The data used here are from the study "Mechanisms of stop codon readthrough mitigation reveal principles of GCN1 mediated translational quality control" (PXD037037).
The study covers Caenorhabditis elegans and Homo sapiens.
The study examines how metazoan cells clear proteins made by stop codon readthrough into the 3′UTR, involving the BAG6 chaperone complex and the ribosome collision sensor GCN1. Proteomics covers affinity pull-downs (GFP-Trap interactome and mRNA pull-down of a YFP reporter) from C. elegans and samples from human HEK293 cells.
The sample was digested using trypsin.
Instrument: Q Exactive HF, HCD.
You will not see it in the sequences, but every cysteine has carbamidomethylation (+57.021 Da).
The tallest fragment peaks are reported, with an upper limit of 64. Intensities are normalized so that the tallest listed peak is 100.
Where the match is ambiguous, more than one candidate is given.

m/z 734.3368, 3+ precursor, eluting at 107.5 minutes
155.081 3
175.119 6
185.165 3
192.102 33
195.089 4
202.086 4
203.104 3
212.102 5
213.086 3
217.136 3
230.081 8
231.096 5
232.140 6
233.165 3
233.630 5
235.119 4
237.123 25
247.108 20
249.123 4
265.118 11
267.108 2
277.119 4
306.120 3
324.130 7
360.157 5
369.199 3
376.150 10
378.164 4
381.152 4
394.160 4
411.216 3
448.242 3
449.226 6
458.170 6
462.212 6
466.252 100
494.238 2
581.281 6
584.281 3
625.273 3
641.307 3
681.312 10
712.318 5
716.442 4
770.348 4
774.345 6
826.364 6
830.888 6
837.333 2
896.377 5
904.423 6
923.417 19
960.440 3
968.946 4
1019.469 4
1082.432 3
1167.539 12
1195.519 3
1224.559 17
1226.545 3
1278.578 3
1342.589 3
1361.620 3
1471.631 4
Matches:
1. YTEFLGEHGPFPNMDPHGR: near certain, 99%
Mods: none
Molecular formula: C99H137N27O29S
Theoretical neutral mass: 2199.9796 Da
Precursor mass error: +4.1 ppm
Share of listed intensity explained: 79%
Backbone bonds with an ion: 16 of 18
Precursor neutral mass: 2199.989 Da
Order taken from the database: G6-E7, P10-F11
Peak annotations:
155.081 3 int(GP)
175.119 6 y1
185.165 3 unassigned
192.102 33 unassigned
195.089 4 int(HG)
202.086 4 unassigned
203.104 3 int(TE-CO)
212.102 5 int(PN)
213.086 3 int(DP)
217.136 3 unassigned
230.081 8 unassigned
231.096 5 int(TE)
232.140 6 y2
233.165 3 unassigned
233.630 5 y4^2
235.119 4 int(PH)
237.123 25 a2
247.108 20 b2-H2O
249.123 4 int(EF-CO)
265.118 11 b2
267.108 2 int(EH)
277.119 4 int(EF)
306.120 3 int(GEH-H2O)
324.130 7 int(GEH)
360.157 5 int(TEF-H2O)
369.199 3 y3
376.150 10 b3-H2O
378.164 4 int(TEF)
381.152 4 int(GEHG)
394.160 4 b3
411.216 3 unassigned
448.242 3 y4-H2O
449.226 6 y4-NH3
458.170 6 int(PNMD)
462.212 6 y8^2
466.252 100 y4
494.238 2 unassigned
581.281 6 y5
584.281 3 unassigned
625.273 3 unassigned
641.307 3 unassigned
681.312 10 y12^2
712.318 5 y6
716.442 4 unassigned
770.348 4 unassigned
774.345 6 y14^2
826.364 6 y7
830.888 6 y15^2
837.333 2 unassigned
896.377 5 unassigned
904.423 6 y16^2
923.417 19 y8
960.440 3 y17-NH3^2
968.946 4 y17^2
1019.469 4 y18^2
1082.432 3 unassigned
1167.539 12 y10
1195.519 3 unassigned
1224.559 17 y11
1226.545 3 unassigned
1278.578 3 b11
1342.589 3 unassigned
1361.620 3 y12
1471.631 4 unassigned